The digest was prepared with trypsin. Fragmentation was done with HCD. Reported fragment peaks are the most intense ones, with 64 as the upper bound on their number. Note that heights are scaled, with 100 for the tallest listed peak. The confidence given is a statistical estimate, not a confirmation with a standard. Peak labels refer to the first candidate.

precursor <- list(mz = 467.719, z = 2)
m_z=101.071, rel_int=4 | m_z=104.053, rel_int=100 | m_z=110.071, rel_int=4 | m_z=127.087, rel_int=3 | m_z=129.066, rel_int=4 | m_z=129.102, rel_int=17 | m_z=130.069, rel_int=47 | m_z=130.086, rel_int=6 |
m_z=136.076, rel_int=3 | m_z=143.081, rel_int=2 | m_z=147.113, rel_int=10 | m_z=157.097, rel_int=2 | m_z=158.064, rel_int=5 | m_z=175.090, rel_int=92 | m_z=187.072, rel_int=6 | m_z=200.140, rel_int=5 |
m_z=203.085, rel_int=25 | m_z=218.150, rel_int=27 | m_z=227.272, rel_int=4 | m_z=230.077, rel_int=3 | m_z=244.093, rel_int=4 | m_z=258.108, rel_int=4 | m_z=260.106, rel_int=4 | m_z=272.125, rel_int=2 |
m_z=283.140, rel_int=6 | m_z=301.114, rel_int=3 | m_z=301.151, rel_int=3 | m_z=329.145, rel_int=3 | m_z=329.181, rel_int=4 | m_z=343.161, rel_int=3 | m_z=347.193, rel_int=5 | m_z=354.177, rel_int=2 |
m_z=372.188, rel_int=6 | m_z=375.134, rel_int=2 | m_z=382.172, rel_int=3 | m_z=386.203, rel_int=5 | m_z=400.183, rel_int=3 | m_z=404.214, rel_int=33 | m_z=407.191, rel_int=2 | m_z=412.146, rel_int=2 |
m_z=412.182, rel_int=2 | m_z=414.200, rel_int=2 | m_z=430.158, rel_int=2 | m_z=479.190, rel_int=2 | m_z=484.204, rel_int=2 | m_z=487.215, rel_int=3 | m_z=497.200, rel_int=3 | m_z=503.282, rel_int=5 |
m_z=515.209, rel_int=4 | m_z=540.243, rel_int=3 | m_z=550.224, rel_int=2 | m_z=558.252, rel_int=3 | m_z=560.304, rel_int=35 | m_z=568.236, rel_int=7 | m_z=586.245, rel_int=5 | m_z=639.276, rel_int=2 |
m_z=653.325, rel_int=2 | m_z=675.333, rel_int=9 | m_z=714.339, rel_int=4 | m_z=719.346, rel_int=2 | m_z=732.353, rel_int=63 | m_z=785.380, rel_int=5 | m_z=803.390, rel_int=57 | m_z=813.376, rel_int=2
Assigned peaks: 147.113 = y1 +K, 218.150 = y2 +A, 347.193 = y3 +E, 404.214 = y4 +G, 503.282 = y5 +V, 560.304 = y6 +G, 675.333 = y7 +D, 732.353 = y8 +G, 803.390 = y9 +A, 203.085 = b2 +MA, 260.106 = b3 +G, 375.134 = b4 +D, 129.102 = y1-H2O, 130.086 = y1-NH3, 200.140 = y2-H2O, 329.181 = y3-H2O, 386.203 = y4-H2O, 714.339 = y8-H2O, 785.380 = y9-H2O, 175.090 = a2, 101.071 = internal-AG-CO, 129.066 = internal-AG, 157.097 = internal-GV, 187.072 = internal-GE, 230.077 = internal-GDG, 244.093 = internal-AGD, 258.108 = internal-GEA, 272.125 = internal-DGV, 301.114 = internal-AGDG, 329.145 = internal-GDGV, 343.161 = internal-GVGE, 104.053 = immonium M
Shortlist:
- MAGDGVGEAK, 0.99
Modified residues: none
Theoretical neutral mass: 933.4226 Da
Matched intensity: 79%
Bond coverage: 9 of 9
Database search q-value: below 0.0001
Precursor neutral mass: 933.423 Da
Order taken from the database: none